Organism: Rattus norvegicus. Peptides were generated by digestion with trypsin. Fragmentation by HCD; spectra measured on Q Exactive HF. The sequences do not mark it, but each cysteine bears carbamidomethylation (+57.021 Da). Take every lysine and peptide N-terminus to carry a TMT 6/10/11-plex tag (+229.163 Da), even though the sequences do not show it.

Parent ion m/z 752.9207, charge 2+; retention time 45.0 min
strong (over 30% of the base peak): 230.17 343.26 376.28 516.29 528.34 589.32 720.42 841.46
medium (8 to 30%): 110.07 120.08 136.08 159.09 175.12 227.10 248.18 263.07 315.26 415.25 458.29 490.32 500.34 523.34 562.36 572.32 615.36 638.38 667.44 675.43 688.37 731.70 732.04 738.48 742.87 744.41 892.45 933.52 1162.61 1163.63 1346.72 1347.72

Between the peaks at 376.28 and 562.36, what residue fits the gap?
Gap 186.08: tryptophan (W), residue mass 186.08.

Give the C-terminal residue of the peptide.
K = lysine.

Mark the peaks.
imm W (159.09) | tag ion (230.17) | a1+ (315.26) | b1+ (343.26) | y1+ (376.28) | y2+ (562.36) | b4+ (572.32) | p-NH3++ (744.41) | y5+ (933.52)

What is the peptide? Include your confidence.
1. IGGDQGWWK [0.99]